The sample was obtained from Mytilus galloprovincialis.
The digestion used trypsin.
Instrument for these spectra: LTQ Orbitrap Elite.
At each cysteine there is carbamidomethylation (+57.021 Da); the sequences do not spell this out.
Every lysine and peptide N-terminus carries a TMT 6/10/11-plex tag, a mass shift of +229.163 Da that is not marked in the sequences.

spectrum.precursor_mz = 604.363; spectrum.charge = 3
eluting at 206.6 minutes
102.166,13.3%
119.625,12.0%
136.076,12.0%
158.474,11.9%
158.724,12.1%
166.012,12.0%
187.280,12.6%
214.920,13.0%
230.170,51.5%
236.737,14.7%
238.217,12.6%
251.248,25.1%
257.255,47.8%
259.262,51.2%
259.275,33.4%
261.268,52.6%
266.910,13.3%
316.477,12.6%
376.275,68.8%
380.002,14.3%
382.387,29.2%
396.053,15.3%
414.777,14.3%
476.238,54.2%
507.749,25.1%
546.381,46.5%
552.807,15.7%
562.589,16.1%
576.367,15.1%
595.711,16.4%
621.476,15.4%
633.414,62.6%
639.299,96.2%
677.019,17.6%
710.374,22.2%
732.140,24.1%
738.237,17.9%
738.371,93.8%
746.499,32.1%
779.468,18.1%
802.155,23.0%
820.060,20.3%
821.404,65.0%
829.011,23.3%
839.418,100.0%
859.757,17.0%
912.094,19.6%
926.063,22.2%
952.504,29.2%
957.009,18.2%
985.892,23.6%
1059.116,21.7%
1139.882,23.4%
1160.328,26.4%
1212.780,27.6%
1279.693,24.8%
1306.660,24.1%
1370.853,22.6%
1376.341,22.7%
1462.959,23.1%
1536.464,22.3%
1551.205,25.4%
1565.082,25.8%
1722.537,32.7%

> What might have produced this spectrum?
MDYVTILLSGIK
ID confidence: secure, 99%

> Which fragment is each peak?
376.275 [y1], 546.381 [y3], 633.414 [y4], 746.499 [y5], 476.238 [b2], 639.299 [b3], 738.371 [b4], 839.418 [b5], 952.504 [b6], 821.404 [b5-H2O], 710.374 [a4], 136.076 [immonium Y], 230.170 [whole tag]

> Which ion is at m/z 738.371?
Assignment for m/z 738.371: b4, i.e. the first 4 residues (MDYV), charge 1+.